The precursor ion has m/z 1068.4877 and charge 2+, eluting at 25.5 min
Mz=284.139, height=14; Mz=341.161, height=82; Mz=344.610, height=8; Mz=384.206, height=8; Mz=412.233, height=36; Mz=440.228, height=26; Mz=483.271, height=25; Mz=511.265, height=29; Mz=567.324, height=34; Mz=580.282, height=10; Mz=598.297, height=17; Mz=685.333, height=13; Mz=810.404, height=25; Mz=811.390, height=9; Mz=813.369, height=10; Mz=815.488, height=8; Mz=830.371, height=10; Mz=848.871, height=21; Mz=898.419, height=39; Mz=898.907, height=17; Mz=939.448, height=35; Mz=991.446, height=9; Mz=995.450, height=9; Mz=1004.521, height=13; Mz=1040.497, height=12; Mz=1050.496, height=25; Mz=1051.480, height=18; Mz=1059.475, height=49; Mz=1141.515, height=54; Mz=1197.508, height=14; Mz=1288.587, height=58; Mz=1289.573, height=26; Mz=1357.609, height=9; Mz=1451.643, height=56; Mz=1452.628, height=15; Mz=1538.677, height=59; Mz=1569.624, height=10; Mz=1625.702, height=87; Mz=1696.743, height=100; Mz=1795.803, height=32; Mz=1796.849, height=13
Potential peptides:
1. GPWVASSYFSDEGADRYTK | 99%
Mods: none
Calculated monoisotopic mass: 2134.9596 Da
Mass error: +0.6 ppm
Bonds covered: 11 of 18
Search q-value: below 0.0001
Precursor neutral mass: 2134.961 Da
Fragment matches:
Mz=284.139, height=14, ion=int PW; Mz=341.161, height=82, ion=b_3; Mz=344.610, height=8, ion=unassigned; Mz=384.206, height=8, ion=unassigned; Mz=412.233, height=36, ion=a_4; Mz=440.228, height=26, ion=b_4; Mz=483.271, height=25, ion=a_5; Mz=511.265, height=29, ion=b_5; Mz=567.324, height=34, ion=y_4; Mz=580.282, height=10, ion=b_6-H2O; Mz=598.297, height=17, ion=b_6; Mz=685.333, height=13, ion=b_7; Mz=810.404, height=25, ion=y_7; Mz=811.390, height=9, ion=unassigned; Mz=813.369, height=10, ion=y_14^2; Mz=815.488, height=8, ion=unassigned; Mz=830.371, height=10, ion=b_8-H2O; Mz=848.871, height=21, ion=y_15^2; Mz=898.419, height=39, ion=y_16^2; Mz=898.907, height=17, ion=unassigned; Mz=939.448, height=35, ion=y_8; Mz=991.446, height=9, ion=y_17^2; Mz=995.450, height=9, ion=b_9; Mz=1004.521, height=13, ion=unassigned; Mz=1040.497, height=12, ion=unassigned; Mz=1050.496, height=25, ion=unassigned; Mz=1051.480, height=18, ion=unassigned; Mz=1059.475, height=49, ion=precursor-H2O^2; Mz=1141.515, height=54, ion=y_10; Mz=1197.508, height=14, ion=b_11; Mz=1288.587, height=58, ion=y_11; Mz=1289.573, height=26, ion=unassigned; Mz=1357.609, height=9, ion=unassigned; Mz=1451.643, height=56, ion=y_12; Mz=1452.628, height=15, ion=unassigned; Mz=1538.677, height=59, ion=y_13; Mz=1569.624, height=10, ion=b_15; Mz=1625.702, height=87, ion=y_14; Mz=1696.743, height=100, ion=y_15; Mz=1795.803, height=32, ion=y_16; Mz=1796.849, height=13, ion=unassigned

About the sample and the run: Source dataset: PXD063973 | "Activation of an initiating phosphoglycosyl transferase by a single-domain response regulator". The sample is from Myxococcus xanthus DK 1622. Conditions of this sample: strain: DK1622 background; material: cells. Proteolysis: trypsin. Fragment spectra were generated by HCD and measured on Orbitrap Exploris 480.